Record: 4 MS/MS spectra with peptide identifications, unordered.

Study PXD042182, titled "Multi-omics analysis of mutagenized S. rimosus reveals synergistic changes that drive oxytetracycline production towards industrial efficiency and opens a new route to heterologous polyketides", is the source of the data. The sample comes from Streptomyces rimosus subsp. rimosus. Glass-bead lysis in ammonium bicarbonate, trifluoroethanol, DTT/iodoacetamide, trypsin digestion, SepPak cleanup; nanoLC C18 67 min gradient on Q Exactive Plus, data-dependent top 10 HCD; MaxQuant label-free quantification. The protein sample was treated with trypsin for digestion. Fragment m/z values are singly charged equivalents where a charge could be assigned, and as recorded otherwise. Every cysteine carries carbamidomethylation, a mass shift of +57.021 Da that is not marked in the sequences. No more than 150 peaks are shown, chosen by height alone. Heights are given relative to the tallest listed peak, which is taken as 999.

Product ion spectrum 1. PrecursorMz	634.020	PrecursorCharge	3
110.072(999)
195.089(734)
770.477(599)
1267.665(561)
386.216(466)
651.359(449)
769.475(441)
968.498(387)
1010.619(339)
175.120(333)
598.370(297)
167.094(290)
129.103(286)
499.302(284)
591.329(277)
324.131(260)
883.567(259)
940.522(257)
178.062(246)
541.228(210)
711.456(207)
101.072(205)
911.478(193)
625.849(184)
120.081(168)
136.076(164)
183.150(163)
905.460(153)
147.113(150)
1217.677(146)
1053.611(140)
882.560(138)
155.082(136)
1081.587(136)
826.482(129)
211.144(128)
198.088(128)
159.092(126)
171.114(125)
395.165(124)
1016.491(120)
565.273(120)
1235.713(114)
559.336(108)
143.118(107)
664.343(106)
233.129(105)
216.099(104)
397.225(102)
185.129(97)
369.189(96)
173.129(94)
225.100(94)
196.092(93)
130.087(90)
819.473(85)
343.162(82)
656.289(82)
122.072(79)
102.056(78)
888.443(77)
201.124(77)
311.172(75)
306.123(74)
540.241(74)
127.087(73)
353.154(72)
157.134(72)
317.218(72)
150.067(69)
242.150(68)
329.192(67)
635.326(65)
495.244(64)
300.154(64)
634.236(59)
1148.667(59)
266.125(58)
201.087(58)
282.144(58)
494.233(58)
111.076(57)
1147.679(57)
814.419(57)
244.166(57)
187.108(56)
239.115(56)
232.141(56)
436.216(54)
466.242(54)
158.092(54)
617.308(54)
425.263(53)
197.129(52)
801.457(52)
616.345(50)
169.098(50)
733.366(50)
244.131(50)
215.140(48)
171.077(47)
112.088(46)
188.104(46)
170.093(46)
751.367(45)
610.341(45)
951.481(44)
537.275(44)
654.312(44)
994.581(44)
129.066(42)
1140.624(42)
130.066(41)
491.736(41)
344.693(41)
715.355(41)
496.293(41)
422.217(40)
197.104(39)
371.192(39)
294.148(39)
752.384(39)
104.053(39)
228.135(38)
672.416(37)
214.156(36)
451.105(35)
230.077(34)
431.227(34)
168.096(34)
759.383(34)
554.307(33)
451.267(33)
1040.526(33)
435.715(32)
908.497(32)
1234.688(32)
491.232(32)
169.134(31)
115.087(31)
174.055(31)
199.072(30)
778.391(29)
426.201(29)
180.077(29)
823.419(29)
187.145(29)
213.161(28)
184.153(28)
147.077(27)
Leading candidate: HTVLGTPLLGPYPEHLR
Posterior probability: 99%
Alternatives: none
Formula: C88H138N24O23
Intensity explained: 21%
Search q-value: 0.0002
Stretches of unproven order: H1-T2, V3-L4, G5-L8, H15-L16
Peak identities:
* 175.12 = y1 +R
* 425.26 = y3 +HL
* 554.31 = y4 +E
* 651.36 = y5 +P
* 814.42 = y6 +Y
* 911.48 = y7 +P
* 968.50 = y8 +G
* 1081.59 = y9 +L
* 239.12 = b2 +HT
* 451.27 = b4 +VL
* 819.47 = b8
* 158.09 = y1-NH3
* 537.28 = y4-NH3
* 591.33 = b6-H2O
* 344.69 = b7-H2O(2+)
* 801.46 = b8-H2O
* 616.35 = b12-H2O(2+)
* 102.06 = immonium E
* 110.07 = immonium H
* 112.09 = immonium R-NH3
* 136.08 = immonium Y
* 111.08 = immonium H iso1

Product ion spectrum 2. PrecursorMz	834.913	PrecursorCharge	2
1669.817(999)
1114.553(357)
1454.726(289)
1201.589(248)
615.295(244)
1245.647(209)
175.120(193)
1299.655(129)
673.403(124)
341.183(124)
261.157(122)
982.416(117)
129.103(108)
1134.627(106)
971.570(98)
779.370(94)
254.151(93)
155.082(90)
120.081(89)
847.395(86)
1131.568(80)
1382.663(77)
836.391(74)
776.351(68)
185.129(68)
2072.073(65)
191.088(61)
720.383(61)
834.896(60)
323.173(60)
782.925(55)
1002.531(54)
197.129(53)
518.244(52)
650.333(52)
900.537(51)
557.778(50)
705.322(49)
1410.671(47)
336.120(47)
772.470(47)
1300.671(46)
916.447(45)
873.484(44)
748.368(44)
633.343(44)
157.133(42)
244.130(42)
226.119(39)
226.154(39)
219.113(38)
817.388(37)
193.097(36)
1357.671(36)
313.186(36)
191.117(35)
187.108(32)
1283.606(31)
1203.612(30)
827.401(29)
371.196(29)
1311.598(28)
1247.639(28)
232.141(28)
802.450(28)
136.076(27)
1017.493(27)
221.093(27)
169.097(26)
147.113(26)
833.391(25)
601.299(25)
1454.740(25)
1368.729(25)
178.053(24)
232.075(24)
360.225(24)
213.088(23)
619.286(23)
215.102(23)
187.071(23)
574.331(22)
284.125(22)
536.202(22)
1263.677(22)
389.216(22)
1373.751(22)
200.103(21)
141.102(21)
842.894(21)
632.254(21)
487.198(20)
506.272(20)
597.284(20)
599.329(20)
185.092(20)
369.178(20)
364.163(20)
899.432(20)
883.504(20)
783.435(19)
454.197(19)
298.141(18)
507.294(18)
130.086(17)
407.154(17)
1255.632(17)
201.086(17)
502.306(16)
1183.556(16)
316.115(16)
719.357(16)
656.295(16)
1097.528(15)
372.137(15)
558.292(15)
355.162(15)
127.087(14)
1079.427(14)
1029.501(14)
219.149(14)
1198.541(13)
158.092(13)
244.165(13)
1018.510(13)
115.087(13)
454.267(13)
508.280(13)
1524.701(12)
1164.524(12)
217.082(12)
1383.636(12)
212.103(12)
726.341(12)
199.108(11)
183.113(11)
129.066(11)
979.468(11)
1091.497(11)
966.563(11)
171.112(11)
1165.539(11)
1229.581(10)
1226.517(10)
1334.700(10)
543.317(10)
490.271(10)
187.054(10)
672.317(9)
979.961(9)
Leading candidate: DVPGVSPGLAAGGETEGR
Posterior probability: 99%
Alternatives: none
Formula: C69H113N21O27
Intensity explained: 26%
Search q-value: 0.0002
Stretches of unproven order: D1-V2, G8-L9, G12-E16
Peak identities:
* 175.12 = y1 +R
* 232.14 = y2 +G
* 705.32 = y7
* 776.35 = y8 +A
* 847.40 = y9 +A
* 1017.49 = y11 +GL
* 1114.55 = y12 +P
* 557.78 = y12(2+)
* 1201.59 = y13 +S
* 601.30 = y13(2+)
* 1357.67 = y15 +GV
* 1454.73 = y16 +P
* 215.10 = b2 +DV
* 369.18 = b4 +PG
* 158.09 = y1-NH3
* 1097.53 = y12-NH3
* 1183.56 = y13-H2O
* 1283.61 = y14-NH3
* 719.36 = y16-NH3(2+)
* 187.11 = a2
* 341.18 = a4
* 200.10 = internal AAG
* 226.12 = internal GVS-H2O
* 244.13 = internal GVS
* 254.15 = internal VPG
* 313.19 = internal GLAA

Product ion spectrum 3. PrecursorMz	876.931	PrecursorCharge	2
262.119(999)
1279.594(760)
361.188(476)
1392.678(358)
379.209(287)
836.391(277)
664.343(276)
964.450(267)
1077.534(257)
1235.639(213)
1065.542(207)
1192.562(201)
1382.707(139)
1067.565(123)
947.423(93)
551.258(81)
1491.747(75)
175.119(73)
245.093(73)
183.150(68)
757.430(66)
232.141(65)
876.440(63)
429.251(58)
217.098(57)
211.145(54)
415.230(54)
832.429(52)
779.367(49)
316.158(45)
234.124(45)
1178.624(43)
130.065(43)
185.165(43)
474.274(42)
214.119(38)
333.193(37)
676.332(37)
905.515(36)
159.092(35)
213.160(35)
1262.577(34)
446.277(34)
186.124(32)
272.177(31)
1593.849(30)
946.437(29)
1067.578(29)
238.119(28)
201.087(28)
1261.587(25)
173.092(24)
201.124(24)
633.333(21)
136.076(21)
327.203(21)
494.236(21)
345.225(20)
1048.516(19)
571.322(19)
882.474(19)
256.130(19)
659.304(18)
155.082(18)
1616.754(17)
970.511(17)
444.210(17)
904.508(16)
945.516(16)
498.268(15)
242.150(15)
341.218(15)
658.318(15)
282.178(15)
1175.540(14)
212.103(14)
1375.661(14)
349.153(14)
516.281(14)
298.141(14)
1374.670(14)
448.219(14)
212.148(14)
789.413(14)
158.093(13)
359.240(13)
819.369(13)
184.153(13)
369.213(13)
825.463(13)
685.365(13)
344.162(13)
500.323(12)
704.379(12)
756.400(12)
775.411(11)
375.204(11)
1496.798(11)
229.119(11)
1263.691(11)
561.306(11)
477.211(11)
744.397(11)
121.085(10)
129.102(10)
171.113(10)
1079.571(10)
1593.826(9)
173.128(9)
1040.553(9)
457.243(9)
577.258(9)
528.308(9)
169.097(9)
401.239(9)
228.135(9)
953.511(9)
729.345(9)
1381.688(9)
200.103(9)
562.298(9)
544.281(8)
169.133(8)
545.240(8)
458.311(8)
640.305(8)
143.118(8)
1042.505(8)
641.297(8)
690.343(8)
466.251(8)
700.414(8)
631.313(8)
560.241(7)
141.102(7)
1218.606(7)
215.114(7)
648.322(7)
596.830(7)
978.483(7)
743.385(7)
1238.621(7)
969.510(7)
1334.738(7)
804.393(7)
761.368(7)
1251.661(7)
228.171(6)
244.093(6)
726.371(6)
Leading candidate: FNVISDIQGDLGDFGR
Posterior probability: 99%
Alternatives: none
Formula: C77H117N21O26
Intensity explained: 70%
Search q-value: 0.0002
Stretches of unproven order: F1-N2
Peak identities:
* 175.12 = y1 +R
* 232.14 = y2 +G
* 379.21 = y3 +F
* 494.24 = y4 +D
* 551.26 = y5 +G
* 664.34 = y6 +L
* 779.37 = y7 +D
* 836.39 = y8 +G
* 964.45 = y9 +Q
* 1077.53 = y10 +I
* 1192.56 = y11 +D
* 1279.59 = y12 +S
* 640.31 = y12(2+)
* 1392.68 = y13 +I
* 1491.75 = y14 +V
* 262.12 = b2 +FN
* 361.19 = b3 +V
* 474.27 = b4 +I
* 561.31 = b5 +S
* 676.33 = b6 +D
* 789.41 = b7 +I
* 158.09 = y1-NH3
* 215.11 = y2-NH3
* 477.21 = y4-NH3
* 819.37 = y8-NH3
* 946.44 = y9-H2O
* 947.42 = y9-NH3
* 1175.54 = y11-NH3
* 1261.59 = y12-H2O
* 1262.58 = y12-NH3
* 1375.66 = y13-NH3
* 245.09 = b2-NH3
* 344.16 = b3-NH3
* 457.24 = b4-NH3
* 544.28 = b5-NH3
* 658.32 = b6-H2O
* 659.30 = b6-NH3
* 234.12 = a2
* 333.19 = a3
* 446.28 = a4
* 143.12 = internal LG-CO
* 171.11 = internal LG
* 173.13 = internal IS-CO
* 185.17 = internal VI-CO
* 186.12 = internal NV-CO
* 201.12 = internal IS
* 213.16 = internal VI
* 214.12 = internal NV
* 229.12 = internal DI
* 242.15 = internal IQ
* 327.20 = internal NVI
* 444.21 = internal SDIQ

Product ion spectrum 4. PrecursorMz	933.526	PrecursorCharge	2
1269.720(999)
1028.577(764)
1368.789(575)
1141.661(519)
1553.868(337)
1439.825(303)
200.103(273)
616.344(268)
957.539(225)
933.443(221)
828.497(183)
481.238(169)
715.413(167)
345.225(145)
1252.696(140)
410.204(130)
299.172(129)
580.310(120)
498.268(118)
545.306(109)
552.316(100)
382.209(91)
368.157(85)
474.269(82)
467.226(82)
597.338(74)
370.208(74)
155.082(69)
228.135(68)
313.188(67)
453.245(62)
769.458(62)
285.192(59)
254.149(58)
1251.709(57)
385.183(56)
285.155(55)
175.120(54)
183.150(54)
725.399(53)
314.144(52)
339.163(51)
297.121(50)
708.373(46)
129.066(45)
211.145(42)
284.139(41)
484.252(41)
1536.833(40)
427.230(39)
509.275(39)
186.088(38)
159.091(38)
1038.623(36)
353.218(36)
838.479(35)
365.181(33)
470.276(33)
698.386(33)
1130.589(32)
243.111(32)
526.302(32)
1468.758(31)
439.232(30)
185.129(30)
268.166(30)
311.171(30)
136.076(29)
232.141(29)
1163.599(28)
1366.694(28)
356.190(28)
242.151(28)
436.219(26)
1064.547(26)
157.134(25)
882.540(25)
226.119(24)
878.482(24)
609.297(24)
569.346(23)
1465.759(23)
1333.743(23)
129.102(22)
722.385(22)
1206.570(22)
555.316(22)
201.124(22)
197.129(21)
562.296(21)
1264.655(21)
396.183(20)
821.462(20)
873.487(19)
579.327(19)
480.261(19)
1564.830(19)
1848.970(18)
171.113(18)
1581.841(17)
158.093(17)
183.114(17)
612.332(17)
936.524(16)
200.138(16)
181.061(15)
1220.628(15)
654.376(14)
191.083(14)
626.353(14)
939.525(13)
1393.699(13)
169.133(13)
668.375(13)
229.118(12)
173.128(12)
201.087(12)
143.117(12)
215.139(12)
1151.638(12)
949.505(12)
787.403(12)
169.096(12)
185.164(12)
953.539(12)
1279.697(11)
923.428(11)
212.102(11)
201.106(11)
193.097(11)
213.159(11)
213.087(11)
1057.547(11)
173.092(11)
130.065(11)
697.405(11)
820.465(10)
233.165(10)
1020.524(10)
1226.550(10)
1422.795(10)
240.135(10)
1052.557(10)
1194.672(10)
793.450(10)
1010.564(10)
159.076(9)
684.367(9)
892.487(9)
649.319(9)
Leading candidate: GAALNAVQIAELVAAELRG
Posterior probability: 99%
Alternatives: none
Formula: C81H140N24O26
Intensity explained: 72%
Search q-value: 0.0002
Stretches of unproven order: G1-A2, R18-G19
Peak identities:
* 232.14 = y2 +RG
* 345.23 = y3 +L
* 474.27 = y4 +E
* 545.31 = y5 +A
* 616.34 = y6 +A
* 715.41 = y7 +V
* 828.50 = y8 +L
* 957.54 = y9 +E
* 1028.58 = y10 +A
* 1141.66 = y11 +I
* 1269.72 = y12 +Q
* 1368.79 = y13 +V
* 1439.83 = y14 +A
* 1553.87 = y15 +N
* 129.07 = b2 +GA
* 200.10 = b3 +A
* 313.19 = b4 +L
* 427.23 = b5 +N
* 498.27 = b6 +A
* 597.34 = b7 +V
* 725.40 = b8 +Q
* 838.48 = b9 +I
* 1151.64 = b12 +AEL
* 697.41 = y7-H2O
* 698.39 = y7-NH3
* 939.53 = y9-H2O
* 1010.56 = y10-H2O
* 1251.71 = y12-H2O
* 1252.70 = y12-NH3
* 626.35 = y12-H2O(2+)
* 1422.80 = y14-NH3
* 1536.83 = y15-NH3
* 410.20 = b5-NH3
* 480.26 = b6-H2O
* 481.24 = b6-NH3
* 579.33 = b7-H2O
* 580.31 = b7-NH3
* 708.37 = b8-NH3
* 820.47 = b9-H2O
* 821.46 = b9-NH3
* 892.49 = b10-NH3
* 285.19 = a4
* 470.28 = a6
* 569.35 = a7
* 143.12 = internal AV-CO
* 157.13 = internal AL-CO
* 158.09 = internal NA-CO
* 171.11 = internal AV
* 173.09 = internal AE-CO
* 185.13 = internal AL
* 185.16 = internal LV-CO
* 186.09 = internal NA
* 200.14 = internal LN-CO
* 201.09 = internal AE
* 213.16 = internal LV
* 228.14 = internal LN
* 242.15 = internal QI
* 285.16 = internal NAV
* 299.17 = internal ALN
* 370.21 = internal AALN
* 201.11 = b3 iso1